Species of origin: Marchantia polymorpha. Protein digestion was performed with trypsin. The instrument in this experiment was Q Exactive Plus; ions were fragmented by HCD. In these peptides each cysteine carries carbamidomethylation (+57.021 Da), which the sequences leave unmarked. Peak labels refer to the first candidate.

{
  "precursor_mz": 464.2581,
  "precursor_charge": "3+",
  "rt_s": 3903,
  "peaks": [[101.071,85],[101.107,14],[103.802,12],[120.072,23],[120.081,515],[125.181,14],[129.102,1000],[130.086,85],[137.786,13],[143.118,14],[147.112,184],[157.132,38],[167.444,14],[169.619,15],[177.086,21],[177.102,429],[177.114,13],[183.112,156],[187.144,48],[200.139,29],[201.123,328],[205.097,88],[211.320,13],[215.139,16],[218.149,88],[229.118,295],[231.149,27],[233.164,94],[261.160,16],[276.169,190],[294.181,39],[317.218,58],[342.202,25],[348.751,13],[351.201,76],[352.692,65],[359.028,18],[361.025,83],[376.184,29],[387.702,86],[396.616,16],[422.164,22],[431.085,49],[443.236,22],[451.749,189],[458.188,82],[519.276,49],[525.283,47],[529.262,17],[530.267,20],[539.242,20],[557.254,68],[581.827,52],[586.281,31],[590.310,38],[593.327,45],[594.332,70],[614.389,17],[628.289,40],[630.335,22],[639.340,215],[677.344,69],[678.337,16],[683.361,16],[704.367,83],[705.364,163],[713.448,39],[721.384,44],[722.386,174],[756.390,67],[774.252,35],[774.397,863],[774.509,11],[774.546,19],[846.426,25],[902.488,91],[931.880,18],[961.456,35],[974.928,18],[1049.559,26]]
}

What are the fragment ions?
147.112: y_1, 218.149: y_2, 317.218: y_3, 519.276: y_5, 590.310: y_6, 677.344: y_7, 774.397: y_8, 387.702: y_8(2+), 902.488: y_9, 451.749: y_9(2+), 1049.559: y_10, 525.283: y_10(2+), 581.827: y_11(2+), 639.340: y_12(2+), 229.118: b_2, 342.202: b_3, 129.102: y_1-H2O, 130.086: y_1-NH3, 200.139: y_2-H2O, 756.390: y_8-H2O, 443.236: y_9-NH3(2+), 630.335: y_12-H2O(2+), 529.262: b_10-NH3(2+), 201.123: a_2, 233.164: int(LF-CO), 261.160: int(LF), 276.169: int(FK), 376.184: int(DLF), 458.188: int(PSASD), 557.254: int(PSASDV), 101.107: imm K, 120.081: imm F

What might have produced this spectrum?
  LDLFKPSASDVAK (confidence 99%)

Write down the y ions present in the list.
y1, y2, y3, y5, y6, y7, y8, y9, y10, y11 and y12.

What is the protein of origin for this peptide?
phosphoserine phosphatase (AXG93_3217s1560, A0A176VWF6), residues 149 to 161.

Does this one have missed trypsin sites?
No site was missed.

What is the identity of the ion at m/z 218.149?
Identity of m/z 218.149: y_2 - the last 2 residues (AK), charge 1+.